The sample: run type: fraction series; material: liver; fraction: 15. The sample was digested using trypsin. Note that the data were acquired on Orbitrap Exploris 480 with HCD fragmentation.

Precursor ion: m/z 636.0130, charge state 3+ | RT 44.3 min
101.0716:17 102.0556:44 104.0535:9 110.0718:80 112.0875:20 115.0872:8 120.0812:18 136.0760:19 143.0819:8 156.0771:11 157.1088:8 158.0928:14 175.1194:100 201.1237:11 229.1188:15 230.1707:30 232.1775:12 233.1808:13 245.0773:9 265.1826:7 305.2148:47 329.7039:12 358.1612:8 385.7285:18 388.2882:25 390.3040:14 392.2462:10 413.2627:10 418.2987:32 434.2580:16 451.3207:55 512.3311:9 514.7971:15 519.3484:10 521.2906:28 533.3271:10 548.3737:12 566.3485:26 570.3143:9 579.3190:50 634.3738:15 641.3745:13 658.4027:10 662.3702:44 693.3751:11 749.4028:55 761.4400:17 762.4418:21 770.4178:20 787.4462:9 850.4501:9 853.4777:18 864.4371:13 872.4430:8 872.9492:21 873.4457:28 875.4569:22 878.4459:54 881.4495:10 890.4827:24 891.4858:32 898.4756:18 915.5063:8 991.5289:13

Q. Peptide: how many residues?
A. Number of residues: 13.

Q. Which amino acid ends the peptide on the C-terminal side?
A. Arginine (R).

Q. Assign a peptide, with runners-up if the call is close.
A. (+304.21)-SELDELQEEVVRR
Confidence in the match: 99%
Also possible: none in contention

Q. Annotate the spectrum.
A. 175.1194 y1 | 749.4028 b4 | 878.4459 b5 | 579.3190 y9++ | 305.2148 intact tag | 102.0556 E immonium | 521.2906 b2 | 112.0875 R-NH3 immonium | 770.4178 y6-NH3 | 898.4756 y7-NH3 | 101.0716 Q immonium | 514.7971 y8++ | 634.3738 b3 | 158.0928 y1-NH3 | 641.3745 y5-NH3 | 991.5289 b6 | 329.7039 y5++ | 693.3751 y11++ | 413.2627 y3-NH3 | 392.2462 b1 | 658.4027 y5 | 850.4501 a5 | 512.3311 y4-NH3 | 787.4462 y6 | 570.3143 y9-H2O++ | 157.1088 y1-H2O | 358.1612 internal ELD | 915.5063 y7 | 265.1826 y4++

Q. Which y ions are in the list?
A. y1, y4, y5, y6, y7, y8, y9 and y11.